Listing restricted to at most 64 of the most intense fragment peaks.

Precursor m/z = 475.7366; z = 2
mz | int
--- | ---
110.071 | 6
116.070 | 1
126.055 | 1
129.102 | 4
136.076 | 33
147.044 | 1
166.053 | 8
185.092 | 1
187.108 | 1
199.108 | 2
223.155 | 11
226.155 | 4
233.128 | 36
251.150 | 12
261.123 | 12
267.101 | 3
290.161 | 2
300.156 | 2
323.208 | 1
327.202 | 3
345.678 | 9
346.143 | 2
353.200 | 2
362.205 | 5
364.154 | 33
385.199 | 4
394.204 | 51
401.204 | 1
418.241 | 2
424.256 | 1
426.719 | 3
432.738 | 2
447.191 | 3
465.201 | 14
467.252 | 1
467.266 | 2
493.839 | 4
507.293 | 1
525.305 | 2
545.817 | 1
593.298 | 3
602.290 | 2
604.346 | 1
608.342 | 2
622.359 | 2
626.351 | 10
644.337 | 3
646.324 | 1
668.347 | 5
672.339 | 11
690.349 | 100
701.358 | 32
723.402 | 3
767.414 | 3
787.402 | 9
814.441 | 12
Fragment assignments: 166.053 is y1, 267.101 is y2, 364.154 is y3, 465.201 is y4, 593.298 is y5, 690.349 is y6, 345.678 is y6(2+), 787.402 is y7, 394.204 is y7(2+), 261.123 is b2, 300.156 is y3-64, 346.143 is y3-18, 401.204 is y4-64, 447.191 is y4-18, 626.351 is y6-64, 672.339 is y6-18, 723.402 is y7-64, 362.205 is y7-64(2+), 385.199 is y7-18(2+), 767.414 is b7-18, 233.128 is a2, 199.108 is internal-TP, 226.155 is internal-PK, 323.208 is internal-PPK, 327.202 is internal-PKT, 424.256 is internal-PPKT, 525.305 is internal-PKTPT, 622.359 is internal-PPKTPT, 136.076 is immonium Y
Sequence: YPPKTPTM[Oxidation] (firm, 99%)
Mods: oxidation on M8
Monoisotopic mass: 949.4579 Da
Mass error: +0.8 ppm
Bond coverage: 7 of 7
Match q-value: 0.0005
Organism: Homo sapiens
Likely also present: HLGPEGRSV, 2+, precursor 476.25. Ions: 251.150 is b2, 418.241 is y4, 644.337 is y6, 701.358 is y7, 814.441 is y8

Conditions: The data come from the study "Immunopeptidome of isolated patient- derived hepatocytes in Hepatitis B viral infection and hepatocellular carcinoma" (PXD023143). Material from Homo sapiens was analysed. Conditions of this sample: extract: HLA-I bound peptides (immunoprecipitation). The analysis was done without digesting the sample with a protease. Precursors were fragmented using HCD; instrument: Orbitrap Fusion Lumos.